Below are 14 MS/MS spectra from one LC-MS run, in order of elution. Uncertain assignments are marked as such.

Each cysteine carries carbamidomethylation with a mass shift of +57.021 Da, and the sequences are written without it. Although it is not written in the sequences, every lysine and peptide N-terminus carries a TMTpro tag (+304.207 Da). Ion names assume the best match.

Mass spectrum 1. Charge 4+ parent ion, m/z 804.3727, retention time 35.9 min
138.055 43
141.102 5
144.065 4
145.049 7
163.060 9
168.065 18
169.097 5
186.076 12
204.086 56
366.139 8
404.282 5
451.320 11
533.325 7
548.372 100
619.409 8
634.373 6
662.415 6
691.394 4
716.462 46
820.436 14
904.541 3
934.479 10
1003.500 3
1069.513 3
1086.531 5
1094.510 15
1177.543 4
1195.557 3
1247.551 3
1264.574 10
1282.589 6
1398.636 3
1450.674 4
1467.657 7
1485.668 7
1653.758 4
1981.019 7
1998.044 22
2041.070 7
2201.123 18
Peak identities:
451.320 y(1) +K
548.372 y(2) +P
619.409 y(3) +A
716.462 y(4) +P
904.541 y(6) +TS
404.282 b(1) +V
533.325 b(2) +E
634.373 b(3) +T
691.394 b(4) +G
820.436 b(5) +E
934.479 b(6) +N
1094.510 b(7) +C
1195.557 b(8) +T
1282.589 b(9) +S
1450.674 b(11) +PA
1177.543 b(8)-18
1264.574 b(9)-18
138.055 HexNAc fragment
144.065 HexNAc fragment
168.065 HexNAc-2H2O
186.076 HexNAc-H2O
204.086 HexNAc
366.139 HexHexNAc
1998.044 Y0
2201.123 Y1
141.102 PA-28 internal
169.097 PA internal
Proposed sequence: VETGEN[Glycan:HexNAc2Hex5]CTSPAPK - high
Precursor error: +0.1 ppm
Explained intensity: 86%
Bonds covered: 12 of 12
Observed mass: 3213.462 Da

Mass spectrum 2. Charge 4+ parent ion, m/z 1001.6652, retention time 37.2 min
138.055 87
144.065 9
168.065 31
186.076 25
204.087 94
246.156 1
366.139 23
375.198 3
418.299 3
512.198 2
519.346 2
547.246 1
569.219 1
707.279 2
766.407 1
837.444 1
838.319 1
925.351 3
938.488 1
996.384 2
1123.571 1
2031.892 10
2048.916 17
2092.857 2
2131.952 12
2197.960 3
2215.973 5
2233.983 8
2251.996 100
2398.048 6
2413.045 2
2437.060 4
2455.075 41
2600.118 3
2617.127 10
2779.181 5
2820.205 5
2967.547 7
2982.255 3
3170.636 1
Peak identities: none
Proposed sequence: no confident match
Observed mass: 4002.632 Da

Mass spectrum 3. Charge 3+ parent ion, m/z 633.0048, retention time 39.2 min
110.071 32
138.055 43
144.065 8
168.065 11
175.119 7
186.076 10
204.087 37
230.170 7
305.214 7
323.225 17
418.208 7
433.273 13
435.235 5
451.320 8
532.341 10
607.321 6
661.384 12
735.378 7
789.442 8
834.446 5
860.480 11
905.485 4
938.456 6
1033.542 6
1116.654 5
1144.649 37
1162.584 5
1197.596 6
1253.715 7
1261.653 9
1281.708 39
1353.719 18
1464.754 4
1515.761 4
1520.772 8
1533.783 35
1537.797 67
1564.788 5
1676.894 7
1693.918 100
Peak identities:
175.119 y(1) +R
435.235 y(3) +PY
607.321 y(5) +TA
735.378 y(6) +Q
834.446 y(7) +V
905.485 y(8) +A
1033.542 y(9) +Q
1162.584 y(10) +E
1261.653 y(11) +V
433.273 b(1) +Q
532.341 b(2) +V
661.384 b(3) +E
789.442 b(4) +Q
860.480 b(5) +A
418.208 y(3)-17
138.055 HexNAc fragment
144.065 HexNAc fragment
168.065 HexNAc-2H2O
186.076 HexNAc-H2O
204.087 HexNAc
1693.918 Y0
305.214 tag ion
Proposed sequence: QVEQAVQT[Glycan:O-HexNAc1]APYR - high
Precursor error: +0.6 ppm
Explained intensity: 51%
Bonds covered: 9 of 11
Observed mass: 1895.993 Da

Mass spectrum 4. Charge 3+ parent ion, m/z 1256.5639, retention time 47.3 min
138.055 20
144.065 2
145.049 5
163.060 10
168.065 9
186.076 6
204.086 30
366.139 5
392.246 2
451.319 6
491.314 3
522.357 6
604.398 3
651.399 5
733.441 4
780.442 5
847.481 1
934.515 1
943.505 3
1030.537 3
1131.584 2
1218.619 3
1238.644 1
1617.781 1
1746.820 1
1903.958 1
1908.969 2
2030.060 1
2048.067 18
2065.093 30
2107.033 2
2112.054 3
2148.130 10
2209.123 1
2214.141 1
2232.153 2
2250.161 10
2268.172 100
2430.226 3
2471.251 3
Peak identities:
451.319 y(1) +K
522.357 y(2) +A
651.399 y(3) +E
780.442 y(4) +E
943.505 y(5) +Y
1030.537 y(6) +S
1131.584 y(7) +T
1218.619 y(8) +S
392.246 b(1) +S
491.314 b(2) +V
604.398 b(3) +L
733.441 b(4) +E
847.481 b(5) +N
934.515 b(6) +S
138.055 HexNAc fragment
144.065 HexNAc fragment
168.065 HexNAc-2H2O
186.076 HexNAc-H2O
204.086 HexNAc
366.139 HexHexNAc
2065.093 Y0
2268.172 Y1
2471.251 Y2
Proposed sequence: SVLEN[Glycan:HexNAc2Hex8]STSYEEAK - high
Precursor error: +0.4 ppm
Explained intensity: 77%
Bonds covered: 12 of 12
Observed mass: 3766.670 Da

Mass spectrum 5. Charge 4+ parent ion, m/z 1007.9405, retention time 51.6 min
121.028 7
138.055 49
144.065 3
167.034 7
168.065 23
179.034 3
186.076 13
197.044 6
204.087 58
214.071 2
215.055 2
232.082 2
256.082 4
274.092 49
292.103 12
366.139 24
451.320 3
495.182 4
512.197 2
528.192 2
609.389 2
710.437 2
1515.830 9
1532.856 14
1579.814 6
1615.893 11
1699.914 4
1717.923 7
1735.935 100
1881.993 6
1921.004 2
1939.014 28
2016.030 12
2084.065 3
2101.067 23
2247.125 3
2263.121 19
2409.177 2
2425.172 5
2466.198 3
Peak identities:
451.320 y(1) +K
609.389 y(3) +SA
710.437 y(4) +T
138.055 HexNAc fragment
144.065 HexNAc fragment
168.065 HexNAc-2H2O
186.076 HexNAc-H2O
204.087 HexNAc
274.092 NeuAc-H2O
292.103 NeuAc
366.139 HexHexNAc
528.192 Hex2HexNAc
1532.856 Y0
1735.935 Y1
1939.014 Y2
2101.067 Y3
2263.121 Y4
2425.172 Y5
Proposed sequence: EQNFTSAK plus an N-glycan near 2496 Da; its composition is open - high
Observed mass: 4027.733 Da

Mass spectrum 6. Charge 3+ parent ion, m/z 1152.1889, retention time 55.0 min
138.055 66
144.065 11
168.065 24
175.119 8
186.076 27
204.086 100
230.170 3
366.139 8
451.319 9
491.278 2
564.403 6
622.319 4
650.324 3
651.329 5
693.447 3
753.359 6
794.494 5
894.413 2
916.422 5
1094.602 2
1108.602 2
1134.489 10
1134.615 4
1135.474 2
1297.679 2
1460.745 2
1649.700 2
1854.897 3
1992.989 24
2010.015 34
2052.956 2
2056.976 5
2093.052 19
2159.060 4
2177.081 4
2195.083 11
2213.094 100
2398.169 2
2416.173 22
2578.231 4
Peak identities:
451.319 y(1) +K
564.403 y(2) +L
693.447 y(3) +E
794.494 y(4) +T
1094.602 y(7) +GNE
491.278 b(2) +GE
622.319 b(3) +M
753.359 b(4) +M
916.422 b(5) +Y
138.055 HexNAc fragment
144.065 HexNAc fragment
168.065 HexNAc-2H2O
186.076 HexNAc-H2O
204.086 HexNAc
366.139 HexHexNAc
2010.015 Y0
2213.094 Y1
2416.173 Y2
2578.231 Y3
Proposed sequence: GEMMYGNETELK plus an N-glycan near 1445 Da; its composition is open - high
Observed mass: 3453.545 Da

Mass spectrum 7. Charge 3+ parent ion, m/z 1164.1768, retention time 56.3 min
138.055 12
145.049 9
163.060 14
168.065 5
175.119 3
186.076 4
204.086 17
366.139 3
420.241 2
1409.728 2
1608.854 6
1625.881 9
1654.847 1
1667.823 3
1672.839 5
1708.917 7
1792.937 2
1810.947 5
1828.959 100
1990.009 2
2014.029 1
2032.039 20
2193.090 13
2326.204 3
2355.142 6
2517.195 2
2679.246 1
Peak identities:
175.119 y(1) +R
420.241 b(1) +D
138.055 HexNAc fragment
168.065 HexNAc-2H2O
186.076 HexNAc-H2O
204.086 HexNAc
366.139 HexHexNAc
1625.881 Y0
1828.959 Y1
2032.039 Y2
Proposed sequence: DVN[Glycan:HexNAc2Hex9]YTQIVVDR - high
Precursor error: -0.0 ppm
Explained intensity: 68%
Bonds covered: 2 of 10
Observed mass: 3489.509 Da

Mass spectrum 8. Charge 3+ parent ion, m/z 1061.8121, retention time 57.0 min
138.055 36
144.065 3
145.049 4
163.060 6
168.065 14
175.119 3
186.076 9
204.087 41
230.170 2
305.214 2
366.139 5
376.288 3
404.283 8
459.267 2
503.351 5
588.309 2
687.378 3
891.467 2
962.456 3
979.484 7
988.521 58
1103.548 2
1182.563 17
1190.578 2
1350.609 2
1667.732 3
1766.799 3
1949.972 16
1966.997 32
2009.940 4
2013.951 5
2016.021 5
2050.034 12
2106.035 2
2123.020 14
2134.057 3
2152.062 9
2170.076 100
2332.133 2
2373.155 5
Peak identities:
175.119 y(1) +R
459.267 y(4) +NAV
588.309 y(5) +E
687.378 y(6) +V
891.467 y(8) +GF
988.521 y(9) +P
1103.548 y(10) +D
1190.578 y(11) +S
1350.609 y(12) +C
404.283 b(1) +V
503.351 b(2) +V
979.484 b(6)
962.456 b(6)-17
376.288 a(1)
138.055 HexNAc fragment
144.065 HexNAc fragment
168.065 HexNAc-2H2O
186.076 HexNAc-H2O
204.087 HexNAc
366.139 HexHexNAc
1966.997 Y0
2170.076 Y1
2373.155 Y2
305.214 tag ion
Proposed sequence: VVN[Glycan:HexNAc2Hex5]CSDPGFVENAVR - high
Precursor error: +0.4 ppm
Explained intensity: 77%
Bonds covered: 11 of 14
Observed mass: 3182.414 Da

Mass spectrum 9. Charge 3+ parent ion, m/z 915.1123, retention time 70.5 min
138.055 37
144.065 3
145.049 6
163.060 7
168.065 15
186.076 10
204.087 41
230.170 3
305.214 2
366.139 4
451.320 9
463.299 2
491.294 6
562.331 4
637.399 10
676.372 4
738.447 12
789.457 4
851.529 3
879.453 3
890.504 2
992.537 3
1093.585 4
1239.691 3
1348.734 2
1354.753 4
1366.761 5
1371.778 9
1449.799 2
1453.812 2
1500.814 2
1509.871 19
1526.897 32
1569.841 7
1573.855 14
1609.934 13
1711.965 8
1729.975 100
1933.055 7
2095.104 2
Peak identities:
451.320 y(1) +K
637.399 y(2) +W
738.447 y(3) +T
851.529 y(4) +I
491.294 b(1) +W
562.331 b(2) +A
676.372 b(3) +N
789.457 b(4) +I
890.504 b(5) +T
463.299 a(1)
138.055 HexNAc fragment
144.065 HexNAc fragment
168.065 HexNAc-2H2O
186.076 HexNAc-H2O
204.087 HexNAc
366.139 HexHexNAc
1526.897 Y0
1729.975 Y1
1933.055 Y2
2095.104 Y3
305.214 tag ion
Proposed sequence: WAN[Glycan:HexNAc2Hex5]ITWK - high
Precursor error: +0.7 ppm
Explained intensity: 73%
Bonds covered: 6 of 6
Observed mass: 2742.315 Da

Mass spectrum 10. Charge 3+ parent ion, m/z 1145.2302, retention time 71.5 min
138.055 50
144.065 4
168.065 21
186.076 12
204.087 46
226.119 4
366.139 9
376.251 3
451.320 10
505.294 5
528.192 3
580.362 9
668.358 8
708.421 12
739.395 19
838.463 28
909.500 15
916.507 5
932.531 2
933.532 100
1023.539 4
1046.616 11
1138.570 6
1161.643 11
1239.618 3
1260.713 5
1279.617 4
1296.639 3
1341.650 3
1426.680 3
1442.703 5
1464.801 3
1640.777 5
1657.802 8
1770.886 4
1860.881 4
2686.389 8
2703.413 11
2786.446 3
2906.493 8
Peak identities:
451.320 y(1) +K
580.362 y(2) +E
708.421 y(3) +Q
933.532 y(5) +PQ
1046.616 y(6) +I
1161.643 y(7) +D
1260.713 y(8) +V
1464.801 y(10) +GF
376.251 b(1) +A
505.294 b(2) +E
668.358 b(3) +Y
739.395 b(4) +A
838.463 b(5) +V
909.500 b(6) +A
1023.539 b(7) +N
1138.570 b(8) +D
1239.618 b(9) +T
1296.639 b(10) +G
1657.802 b(13) +FVD
1770.886 b(14) +I
916.507 y(5)-17
1279.617 b(10)-17
1426.680 b(11)-17
1640.777 b(13)-17
138.055 HexNAc fragment
144.065 HexNAc fragment
168.065 HexNAc-2H2O
186.076 HexNAc-H2O
204.087 HexNAc
366.139 HexHexNAc
528.192 Hex2HexNAc
2703.413 Y0
2906.493 Y1
226.119 PQ internal
Proposed sequence: AEYAVAN[Glycan:HexNAc2Hex2]DTGFVDIPQQEK - high
Precursor error: -0.1 ppm
Explained intensity: 95%
Bonds covered: 17 of 18
Observed mass: 3432.669 Da

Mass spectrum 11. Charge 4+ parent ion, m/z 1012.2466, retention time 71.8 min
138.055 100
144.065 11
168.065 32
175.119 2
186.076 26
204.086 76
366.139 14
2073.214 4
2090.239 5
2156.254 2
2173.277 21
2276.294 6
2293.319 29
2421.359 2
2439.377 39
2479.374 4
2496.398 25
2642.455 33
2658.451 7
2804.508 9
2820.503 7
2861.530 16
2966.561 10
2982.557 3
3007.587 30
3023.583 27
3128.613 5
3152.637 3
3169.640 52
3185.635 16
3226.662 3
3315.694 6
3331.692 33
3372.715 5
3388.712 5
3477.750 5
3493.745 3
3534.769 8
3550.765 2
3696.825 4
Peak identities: none
Proposed sequence: no reliable match
Observed mass: 4044.957 Da

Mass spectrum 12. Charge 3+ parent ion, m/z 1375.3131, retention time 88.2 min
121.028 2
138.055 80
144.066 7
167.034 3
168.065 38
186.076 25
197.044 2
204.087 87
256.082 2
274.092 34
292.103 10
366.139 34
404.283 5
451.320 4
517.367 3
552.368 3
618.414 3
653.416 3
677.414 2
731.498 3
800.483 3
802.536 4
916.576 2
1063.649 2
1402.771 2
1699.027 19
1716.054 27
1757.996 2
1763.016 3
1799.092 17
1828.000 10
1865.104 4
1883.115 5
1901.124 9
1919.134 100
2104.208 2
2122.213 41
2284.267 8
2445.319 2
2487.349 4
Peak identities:
451.320 y(1) +K
552.368 y(2) +T
653.416 y(3) +T
800.483 y(4) +F
404.283 b(1) +V
517.367 b(2) +L
618.414 b(3) +T
731.498 b(4) +L
802.536 b(5) +A
916.576 b(6) +N
1063.649 b(7) +F
138.055 HexNAc fragment
144.066 HexNAc fragment
168.065 HexNAc-2H2O
186.076 HexNAc-H2O
204.087 HexNAc
274.092 NeuAc-H2O
292.103 NeuAc
366.139 HexHexNAc
1716.054 Y0
1919.134 Y1
2122.213 Y2
2284.267 Y3
Proposed sequence: VLTLANFTTK carrying about 2408 Da of N-glycan of unsettled composition - high
Observed mass: 4122.917 Da

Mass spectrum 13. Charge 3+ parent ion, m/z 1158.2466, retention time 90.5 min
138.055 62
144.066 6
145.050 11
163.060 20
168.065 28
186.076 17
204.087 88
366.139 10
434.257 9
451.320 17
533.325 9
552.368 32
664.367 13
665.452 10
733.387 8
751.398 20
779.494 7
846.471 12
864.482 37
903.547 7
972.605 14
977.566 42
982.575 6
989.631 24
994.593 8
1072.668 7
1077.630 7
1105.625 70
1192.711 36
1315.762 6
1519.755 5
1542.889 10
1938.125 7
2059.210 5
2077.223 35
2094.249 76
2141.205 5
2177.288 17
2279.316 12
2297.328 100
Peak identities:
451.320 y(1) +K
552.368 y(2) +T
665.452 y(3) +I
779.494 y(4) +N
989.631 y(6) +PL
434.257 b(1) +E
533.325 b(2) +V
664.367 b(3) +M
751.398 b(4) +S
864.482 b(5) +L
977.566 b(6) +L
1105.625 b(7) +Q
1315.762 b(9) +PL
1542.889 b(11) +NI
972.605 y(6)-17
733.387 b(4)-18
846.471 b(5)-18
1077.630 a(7)
138.055 HexNAc fragment
144.066 HexNAc fragment
168.065 HexNAc-2H2O
186.076 HexNAc-H2O
204.087 HexNAc
366.139 HexHexNAc
2094.249 Y0
2297.328 Y1
Proposed sequence: EVMSLLQPLN[Glycan:HexNAc2Hex6]ITK - high
Precursor error: +0.2 ppm
Explained intensity: 80%
Bonds covered: 11 of 12
Observed mass: 3471.718 Da

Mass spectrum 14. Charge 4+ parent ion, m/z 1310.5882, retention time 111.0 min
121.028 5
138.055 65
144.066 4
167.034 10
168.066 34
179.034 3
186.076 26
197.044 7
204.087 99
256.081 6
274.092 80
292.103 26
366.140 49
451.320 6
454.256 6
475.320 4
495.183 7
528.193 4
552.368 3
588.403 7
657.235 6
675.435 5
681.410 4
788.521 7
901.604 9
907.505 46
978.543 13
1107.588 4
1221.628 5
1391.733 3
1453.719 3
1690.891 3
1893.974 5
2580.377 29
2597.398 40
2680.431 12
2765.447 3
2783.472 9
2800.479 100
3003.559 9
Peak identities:
451.320 y(1) +K
552.368 y(2) +T
681.410 y(3) +E
907.505 y(5) +PE
454.256 y(5)^2
978.543 y(6) +A
1107.588 y(7) +E
1221.628 y(8) +N
1453.719 y(10) +TM
475.320 b(2) +AV
588.403 b(3) +I
675.435 b(4) +S
788.521 b(5) +L
901.604 b(6) +L
1690.891 b(13)
138.055 HexNAc fragment
144.066 HexNAc fragment
168.066 HexNAc-2H2O
186.076 HexNAc-H2O
204.087 HexNAc
274.092 NeuAc-H2O
292.103 NeuAc
366.140 HexHexNAc
528.193 Hex2HexNAc
657.235 HexHexNAcNeuAc
2597.398 Y0
2800.479 Y1
3003.559 Y2
Proposed sequence: AVISLLNETMNEAPEETK carrying about 2642 Da of N-glycan of unsettled composition - high
Observed mass: 5238.324 Da

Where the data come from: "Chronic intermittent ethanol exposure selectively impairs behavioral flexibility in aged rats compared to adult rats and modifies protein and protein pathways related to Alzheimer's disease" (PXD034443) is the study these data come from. Sample: Rattus norvegicus. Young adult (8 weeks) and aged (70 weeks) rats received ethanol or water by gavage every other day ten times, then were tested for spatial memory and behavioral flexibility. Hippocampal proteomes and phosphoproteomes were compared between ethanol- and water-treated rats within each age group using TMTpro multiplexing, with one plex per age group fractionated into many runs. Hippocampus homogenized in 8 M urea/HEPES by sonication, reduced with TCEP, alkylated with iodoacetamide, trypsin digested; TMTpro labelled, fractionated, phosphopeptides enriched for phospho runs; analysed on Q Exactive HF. The sample: material: hippocampus; time: young adult (8 weeks old at start); tmt mix: ethanol gavage and water gavage rats; fraction: 16. Protein cleavage by trypsin. Spectra were acquired on Q Exactive HF.